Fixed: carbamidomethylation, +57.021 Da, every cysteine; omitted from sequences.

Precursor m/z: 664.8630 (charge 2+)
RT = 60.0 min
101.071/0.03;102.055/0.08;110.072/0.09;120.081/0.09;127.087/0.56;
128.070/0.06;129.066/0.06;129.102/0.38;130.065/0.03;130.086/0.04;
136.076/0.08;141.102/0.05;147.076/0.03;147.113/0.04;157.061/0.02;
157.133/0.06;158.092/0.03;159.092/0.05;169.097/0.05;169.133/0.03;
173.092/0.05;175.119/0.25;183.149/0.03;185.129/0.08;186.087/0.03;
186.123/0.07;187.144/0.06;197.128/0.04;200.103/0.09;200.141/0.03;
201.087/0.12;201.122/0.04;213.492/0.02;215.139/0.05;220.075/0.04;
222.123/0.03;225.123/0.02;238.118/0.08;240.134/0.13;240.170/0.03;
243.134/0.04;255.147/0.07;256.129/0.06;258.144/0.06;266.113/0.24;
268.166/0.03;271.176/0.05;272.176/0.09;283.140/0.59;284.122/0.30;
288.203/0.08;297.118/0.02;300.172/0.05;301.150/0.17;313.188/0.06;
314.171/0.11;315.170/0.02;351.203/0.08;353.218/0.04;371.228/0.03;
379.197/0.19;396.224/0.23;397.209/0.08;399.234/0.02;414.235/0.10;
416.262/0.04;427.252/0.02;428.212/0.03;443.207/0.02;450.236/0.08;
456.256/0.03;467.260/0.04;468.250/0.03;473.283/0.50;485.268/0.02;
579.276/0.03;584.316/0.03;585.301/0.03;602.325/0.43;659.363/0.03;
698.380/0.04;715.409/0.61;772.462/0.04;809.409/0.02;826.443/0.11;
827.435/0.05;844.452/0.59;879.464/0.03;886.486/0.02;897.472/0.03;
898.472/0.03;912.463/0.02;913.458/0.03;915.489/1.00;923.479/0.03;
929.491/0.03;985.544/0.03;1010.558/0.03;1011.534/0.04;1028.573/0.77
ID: EK(+43.01)LAELEGQLR - 0.85; or none of these - 0.15
Molecular formula: C56H97N17O20 | Mass error: +1.4 ppm | Intensity explained: 64% | Backbone bonds with an ion: 9 of 10 | From protein: Myosin motor domain-containing protein (DPMN_026642, A0A9D4RDQ0) | Residues: 1692-1702 | Observed mass: 1327.711 Da | Order taken from the database: E1-K2
Identified fragments: 175.119 y1; 288.203 y2; 416.262 y3; 473.283 y4; 602.325 y5; 715.409 y6; 844.452 y7; 915.489 y8; 1028.573 y9; 301.150 b2; 414.235 b3; 485.268 b4; 913.458 b8; 158.092 y1-NH3; 271.176 y2-NH3; 399.234 y3-NH3; 456.256 y4-NH3; 584.316 y5-H2O; 585.301 y5-NH3; 698.380 y6-NH3; 826.443 y7-H2O; 897.472 y8-H2O; 1010.558 y9-H2O; 283.140 b2-H2O; 284.122 b2-NH3; 396.224 b3-H2O; 397.209 b3-NH3; 467.260 b4-H2O; 102.055 a1; 157.133 int. LA-CO; 173.092 int. AE-CO; 185.129 int. LA; 186.087 int. GQ; 201.087 int. AE; 215.139 int. EL-CO; 225.123 int. EL-H2O; 243.134 int. EL; 314.171 int. LAE; 427.252 int. LAEL; 428.212 int. LEGQ; 101.071 imm. Q; 898.472 y8-H2O+i

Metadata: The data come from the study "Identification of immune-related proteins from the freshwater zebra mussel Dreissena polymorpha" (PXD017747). Sampled organism(s): Dreissena polymorpha. enzyme=trypsin. Data acquired on Q Exactive HF.